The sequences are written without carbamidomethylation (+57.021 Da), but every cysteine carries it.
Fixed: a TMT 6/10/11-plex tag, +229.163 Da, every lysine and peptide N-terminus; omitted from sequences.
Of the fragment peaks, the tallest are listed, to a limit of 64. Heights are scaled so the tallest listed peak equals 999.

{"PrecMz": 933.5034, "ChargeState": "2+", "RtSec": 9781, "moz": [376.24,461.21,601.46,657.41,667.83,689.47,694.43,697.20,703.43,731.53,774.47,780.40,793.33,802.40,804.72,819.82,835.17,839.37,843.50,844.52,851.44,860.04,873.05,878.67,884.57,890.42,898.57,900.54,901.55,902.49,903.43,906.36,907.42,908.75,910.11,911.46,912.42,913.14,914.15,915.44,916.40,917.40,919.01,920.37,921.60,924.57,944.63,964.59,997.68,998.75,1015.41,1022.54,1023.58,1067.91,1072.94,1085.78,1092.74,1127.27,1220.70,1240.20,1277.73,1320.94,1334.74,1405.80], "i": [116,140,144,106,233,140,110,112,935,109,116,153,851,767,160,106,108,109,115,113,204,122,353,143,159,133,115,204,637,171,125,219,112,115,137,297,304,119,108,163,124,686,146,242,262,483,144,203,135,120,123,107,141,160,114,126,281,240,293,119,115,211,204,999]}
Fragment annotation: y4 = 461.21 | y8 = 774.47 | y9 +Q = 902.49 | y10 +L = 1015.41 | b4 = 657.41 | b6 +GH = 851.44 | b7 +L = 964.59 | b8 +Q = 1092.74 | b9 +Q = 1220.70 | b10 +G = 1277.73 | b11 +G = 1334.74 | b12 +A = 1405.80 | b12^2 = 703.43 | b14^2 +PT = 802.40 | precursor-H2O^2 = 924.57 | y9+i = 903.43
Sequence: TNVLGHLQQGGAPTPF
P(correct): 0.99
Mods: only the fixed ones | Formula: C81[13C]4H133N22[15N]O24 | Monoisotopic mass: 1864.9998 Da | Mass error: -4.1 ppm | Matched intensity: 36% | Cleavages seen: 9 of 15 | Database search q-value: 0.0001 | Protein's organism: Rattus norvegicus | Measured neutral mass: 1864.992 Da | Residues the ladder does not order: T1-L4, G5-H6, P13-T14, P15-F16

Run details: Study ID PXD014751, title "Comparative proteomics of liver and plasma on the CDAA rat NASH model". The sample was obtained from Rattus norvegicus. Conditions of this sample: strain: Han Wistar (RjHan:WI); time: 12 weeks on diet; diet: CDAA and CSAA animals mixed in one TMT plex. Digestion enzyme: trypsin. The peptide ions were fragmented by CID; the mass spectrometer was Orbitrap Fusion Lumos. Expect fragment mass errors of up to 0.5 m/z.